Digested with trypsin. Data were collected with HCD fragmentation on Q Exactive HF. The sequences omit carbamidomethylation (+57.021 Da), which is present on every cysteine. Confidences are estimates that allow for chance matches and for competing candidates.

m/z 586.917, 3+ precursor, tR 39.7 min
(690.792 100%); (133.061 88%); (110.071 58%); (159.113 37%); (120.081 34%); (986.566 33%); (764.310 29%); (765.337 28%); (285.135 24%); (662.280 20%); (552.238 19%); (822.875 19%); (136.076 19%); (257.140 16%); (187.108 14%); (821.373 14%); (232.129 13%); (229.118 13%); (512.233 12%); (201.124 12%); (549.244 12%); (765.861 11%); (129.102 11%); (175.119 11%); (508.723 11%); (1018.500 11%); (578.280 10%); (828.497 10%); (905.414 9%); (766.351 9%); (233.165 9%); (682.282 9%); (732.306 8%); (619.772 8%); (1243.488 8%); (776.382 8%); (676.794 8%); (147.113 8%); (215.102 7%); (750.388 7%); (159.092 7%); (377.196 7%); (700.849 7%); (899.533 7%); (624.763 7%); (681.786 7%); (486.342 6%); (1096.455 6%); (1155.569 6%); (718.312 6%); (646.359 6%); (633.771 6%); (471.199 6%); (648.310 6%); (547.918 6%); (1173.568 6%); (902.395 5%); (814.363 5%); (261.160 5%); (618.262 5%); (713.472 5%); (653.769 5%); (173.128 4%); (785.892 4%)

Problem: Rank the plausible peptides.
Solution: HFADFFHNSYGGM[Oxidation]VN (almost certain)

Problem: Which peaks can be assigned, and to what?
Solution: 133.061 is y1, 232.129 is y2, 285.135 is b2, 471.199 is b4, 618.262 is b5, 765.337 is b6, 902.395 is b7, 508.723 is b8^2, 552.238 is b9^2, 633.771 is b10^2, 662.280 is b11^2, 690.792 is b12^2, 764.310 is b13^2, 215.102 is y2-NH3, 624.763 is b10-H2O^2, 653.769 is b11-NH3^2, 681.786 is b12-H2O^2, 682.282 is b12-NH3^2, 257.140 is a2, 110.071 is Imm-H, 120.081 is Imm-F, 136.076 is Imm-Y

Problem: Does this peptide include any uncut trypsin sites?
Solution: It has none.